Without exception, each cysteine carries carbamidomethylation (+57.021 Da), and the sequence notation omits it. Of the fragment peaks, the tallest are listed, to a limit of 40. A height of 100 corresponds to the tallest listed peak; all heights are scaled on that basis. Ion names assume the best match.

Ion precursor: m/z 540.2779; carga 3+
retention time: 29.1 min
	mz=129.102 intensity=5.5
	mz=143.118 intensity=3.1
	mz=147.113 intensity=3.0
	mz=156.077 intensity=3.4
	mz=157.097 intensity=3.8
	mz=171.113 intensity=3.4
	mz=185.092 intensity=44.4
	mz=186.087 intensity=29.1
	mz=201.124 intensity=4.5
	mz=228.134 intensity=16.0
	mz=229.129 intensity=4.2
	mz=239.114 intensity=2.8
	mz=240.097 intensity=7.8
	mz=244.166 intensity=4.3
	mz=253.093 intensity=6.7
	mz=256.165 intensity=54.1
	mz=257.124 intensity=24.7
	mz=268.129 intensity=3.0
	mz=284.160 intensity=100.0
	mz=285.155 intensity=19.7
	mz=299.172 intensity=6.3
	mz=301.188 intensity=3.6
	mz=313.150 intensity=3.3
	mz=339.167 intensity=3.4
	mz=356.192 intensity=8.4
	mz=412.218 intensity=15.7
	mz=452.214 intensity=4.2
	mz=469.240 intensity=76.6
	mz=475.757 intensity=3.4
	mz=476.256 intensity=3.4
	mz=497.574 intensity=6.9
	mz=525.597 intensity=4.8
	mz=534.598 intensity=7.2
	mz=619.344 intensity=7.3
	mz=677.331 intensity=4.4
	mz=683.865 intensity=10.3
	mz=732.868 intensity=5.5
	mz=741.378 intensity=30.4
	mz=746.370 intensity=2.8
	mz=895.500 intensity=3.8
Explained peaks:
mz,ion
147.11,y1
244.17,y2
895.50,y8
619.34,y10++
683.87,y11++
741.38,y12++
253.09,b2
129.10,y1-H2O
732.87,y12-NH3++
534.60,precursor-NH3+++
Peptide call: HDEWRPAERPTPK
Match probability: 0.90
Mods: none | Theoretical neutral mass: 1617.8012 Da | Mass error: +6.6 ppm | Share of listed intensity explained: 15% | Bond coverage: 6 of 12 | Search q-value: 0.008 | Species: Trichoplusia ni

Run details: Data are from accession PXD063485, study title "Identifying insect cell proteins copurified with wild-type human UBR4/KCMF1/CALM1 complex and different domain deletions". In terms of species, the sample is from Trichoplusia ni. Proteolysis was carried out with trypsin. MS instrument: Orbitrap Exploris 480 | fragmentation: HCD.